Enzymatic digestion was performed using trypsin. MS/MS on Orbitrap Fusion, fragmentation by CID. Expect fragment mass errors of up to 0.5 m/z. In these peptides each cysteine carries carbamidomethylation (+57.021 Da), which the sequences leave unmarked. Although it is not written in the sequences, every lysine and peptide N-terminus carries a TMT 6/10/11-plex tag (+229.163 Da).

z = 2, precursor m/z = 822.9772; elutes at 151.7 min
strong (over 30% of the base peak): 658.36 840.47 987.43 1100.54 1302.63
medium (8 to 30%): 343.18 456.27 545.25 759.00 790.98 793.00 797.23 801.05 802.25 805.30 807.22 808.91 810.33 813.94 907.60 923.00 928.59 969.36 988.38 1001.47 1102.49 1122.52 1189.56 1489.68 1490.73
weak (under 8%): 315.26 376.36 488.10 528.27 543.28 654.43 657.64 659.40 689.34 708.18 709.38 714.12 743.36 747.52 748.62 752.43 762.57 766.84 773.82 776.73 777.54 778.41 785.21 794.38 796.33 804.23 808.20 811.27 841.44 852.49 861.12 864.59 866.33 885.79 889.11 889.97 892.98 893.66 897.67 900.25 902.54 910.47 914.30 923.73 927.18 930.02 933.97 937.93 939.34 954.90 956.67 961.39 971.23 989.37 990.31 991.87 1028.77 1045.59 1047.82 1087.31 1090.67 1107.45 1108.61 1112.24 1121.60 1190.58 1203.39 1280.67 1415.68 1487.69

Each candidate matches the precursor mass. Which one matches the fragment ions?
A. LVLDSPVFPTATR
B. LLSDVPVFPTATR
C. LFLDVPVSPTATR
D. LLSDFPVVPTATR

Option D. b and y ions that find a matching peak: 8 for A, 11 for B, 6 for C and 15 for D.

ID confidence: 0.99
Identified fragments:
| m/z | ion |
|---|---|
| 987.43 | y9 |
| 658.36 | b4 |
| 1100.54 | b8 |
| 1302.63 | y12 |
| 840.47 | y8 |
| 813.94 | prec-H2O 2+ |
| 805.30 | b5 |
| 1189.56 | y11 |
| 545.25 | y5 |
| 456.27 | b2 |
| 343.18 | b1 |
| 988.38 | y9 M+1 |
| 1001.47 | b7 |
| 1102.49 | y10 |
| 528.27 | y5-NH3 |
| 315.26 | a1 |
| 659.40 | b4 M+1 |
| 543.28 | b3 |
| 743.36 | y7 |
| 1280.67 | b10-H2O |
| 841.44 | y8 M+1 |
| 1190.58 | y11 M+1 |
| 902.54 | b6 |